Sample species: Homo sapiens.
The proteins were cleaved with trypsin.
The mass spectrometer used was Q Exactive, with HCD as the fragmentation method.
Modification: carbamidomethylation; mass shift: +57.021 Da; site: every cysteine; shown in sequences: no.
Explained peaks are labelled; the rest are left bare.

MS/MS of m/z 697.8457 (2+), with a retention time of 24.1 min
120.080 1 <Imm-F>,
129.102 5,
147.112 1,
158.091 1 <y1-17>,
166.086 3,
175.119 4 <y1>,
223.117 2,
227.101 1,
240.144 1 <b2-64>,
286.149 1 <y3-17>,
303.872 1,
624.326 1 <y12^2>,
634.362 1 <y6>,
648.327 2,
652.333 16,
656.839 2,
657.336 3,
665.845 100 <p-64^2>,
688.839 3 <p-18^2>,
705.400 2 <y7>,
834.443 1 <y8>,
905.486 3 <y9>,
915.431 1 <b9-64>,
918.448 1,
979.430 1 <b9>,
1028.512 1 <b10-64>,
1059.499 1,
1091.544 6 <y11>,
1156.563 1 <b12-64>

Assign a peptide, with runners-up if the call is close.
M(ox)RGEAEAFAIGAR
P(correct): 99%

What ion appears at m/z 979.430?
The signal at m/z 979.430 is annotated b9: the first 9 residues (MRGEAEAFA), charge 1+.

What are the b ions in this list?
b9.

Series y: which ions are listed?
y1, y6, y7, y8, y9, y11 and y12.